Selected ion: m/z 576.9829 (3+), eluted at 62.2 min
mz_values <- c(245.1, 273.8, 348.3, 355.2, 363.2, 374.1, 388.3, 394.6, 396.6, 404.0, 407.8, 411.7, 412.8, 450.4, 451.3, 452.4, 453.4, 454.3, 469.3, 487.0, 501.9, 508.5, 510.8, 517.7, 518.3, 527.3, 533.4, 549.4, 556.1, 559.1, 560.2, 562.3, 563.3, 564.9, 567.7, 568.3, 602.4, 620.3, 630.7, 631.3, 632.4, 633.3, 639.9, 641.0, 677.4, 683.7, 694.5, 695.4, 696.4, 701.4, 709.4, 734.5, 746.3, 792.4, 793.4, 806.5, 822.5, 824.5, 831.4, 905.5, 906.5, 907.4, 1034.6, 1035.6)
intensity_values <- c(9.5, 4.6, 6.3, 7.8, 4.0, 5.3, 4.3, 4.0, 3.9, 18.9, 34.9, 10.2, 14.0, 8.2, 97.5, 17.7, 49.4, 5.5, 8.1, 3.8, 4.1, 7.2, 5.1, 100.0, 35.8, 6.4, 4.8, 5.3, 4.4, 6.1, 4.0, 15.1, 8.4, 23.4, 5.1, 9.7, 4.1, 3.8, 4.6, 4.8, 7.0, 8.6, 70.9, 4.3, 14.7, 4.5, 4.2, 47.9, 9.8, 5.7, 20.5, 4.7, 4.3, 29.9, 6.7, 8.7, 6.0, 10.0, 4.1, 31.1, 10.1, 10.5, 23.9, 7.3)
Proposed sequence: [TMTpro]-VIDC[Carbamidomethyl]LEDEK[TMTpro] 99%
Theoretical neutral mass: 1727.9261 Da
Error: +0.5 ppm
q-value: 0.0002
Protein: Synemin (SYNM, O15061)
Position in protein: 272-280
Measured neutral mass: 1727.927 Da
Order not shown by the fragments: V1-D3, D7-E8
Peaks accounted for: [(451.3, "y1"), (695.4, "y3"), (348.3, "y3²⁺"), (824.5, "y4"), (412.8, "y4²⁺"), (469.3, "y5²⁺"), (549.4, "y6²⁺"), (632.4, "b3"), (792.4, "b4"), (905.5, "b5"), (453.4, "b5²⁺"), (1034.6, "b6"), (517.7, "b6²⁺"), (639.9, "b8²⁺"), (562.3, "y2-H2O"), (677.4, "y3-H2O"), (806.5, "y4-H2O"), (452.4, "y1 13C"), (696.4, "y3 13C"), (793.4, "b4 13C"), (906.5, "b5 13C"), (1035.6, "b6 13C")]

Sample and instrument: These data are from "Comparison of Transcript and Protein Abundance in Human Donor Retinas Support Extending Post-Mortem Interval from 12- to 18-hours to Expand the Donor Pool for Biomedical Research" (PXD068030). Species of origin: Homo sapiens. The study tested whether extending the post-mortem interval from 12 to 18 hours changes transcript and protein abundance in human donor retinas. Paired eyes from 7 donors were used: the right eye retina was preserved at 12 hours and the left eye at 18 hours. Proteins were measured by TMTpro 16-plex quantitative proteomics, with all samples in one multiplex split into high-pH fractions. Digestion of the proteins employed trypsin. The measurements used Orbitrap Eclipse as the mass spectrometer and CID for fragmentation. Fragment tolerance: 0.5 m/z.